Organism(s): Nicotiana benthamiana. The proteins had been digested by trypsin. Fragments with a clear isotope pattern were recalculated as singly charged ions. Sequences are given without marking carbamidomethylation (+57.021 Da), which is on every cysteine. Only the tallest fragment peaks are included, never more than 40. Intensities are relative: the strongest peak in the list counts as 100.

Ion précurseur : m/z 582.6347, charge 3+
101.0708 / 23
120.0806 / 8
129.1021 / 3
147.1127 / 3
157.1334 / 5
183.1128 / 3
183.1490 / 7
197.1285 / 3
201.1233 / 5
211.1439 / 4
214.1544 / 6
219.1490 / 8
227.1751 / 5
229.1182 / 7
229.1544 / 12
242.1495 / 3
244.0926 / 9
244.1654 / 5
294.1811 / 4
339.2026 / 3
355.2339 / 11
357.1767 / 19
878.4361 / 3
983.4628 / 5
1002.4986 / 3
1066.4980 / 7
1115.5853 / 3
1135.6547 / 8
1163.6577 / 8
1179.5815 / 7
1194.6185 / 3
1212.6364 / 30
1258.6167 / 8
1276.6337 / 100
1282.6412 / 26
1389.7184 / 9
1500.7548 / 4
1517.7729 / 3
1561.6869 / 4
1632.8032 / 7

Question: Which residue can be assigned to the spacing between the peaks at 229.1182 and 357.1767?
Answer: Observed difference: 128.0585. Matching residue: glutamine (Q). Residue mass: 128.0586.

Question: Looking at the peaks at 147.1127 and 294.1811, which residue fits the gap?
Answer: Observed 147.0684, residue mass 147.0684, matched to phenylalanine (F).

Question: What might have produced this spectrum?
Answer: LDQIPLENM[+15.9949]RPEFK 0.99

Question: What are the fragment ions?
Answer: {"101.0708": "Imm-Q", "120.0806": "Imm-F", "129.1021": "y1-H2O", "147.1127": "y1", "183.1490": "int(IP-CO)", "201.1233": "a2", "211.1439": "int(IP)", "214.1544": "int(QI-CO)", "229.1182": "b2", "242.1495": "int(QI)", "244.0926": "int(DQ)", "294.1811": "y2", "339.2026": "int(QIP)", "357.1767": "b3", "1002.4986": "y8-CH4SO", "1066.4980": "y8", "1115.5853": "y9-CH4SO", "1179.5815": "y9", "1212.6364": "y10-CH4SO", "1258.6167": "y10-H2O", "1276.6337": "y10", "1389.7184": "y11", "1500.7548": "y12-NH3", "1517.7729": "y12", "1632.8032": "y13"}

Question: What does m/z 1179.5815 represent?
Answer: m/z 1179.5815 represents y9, namely the last 9 residues (LENMRPEFK), charge 1+.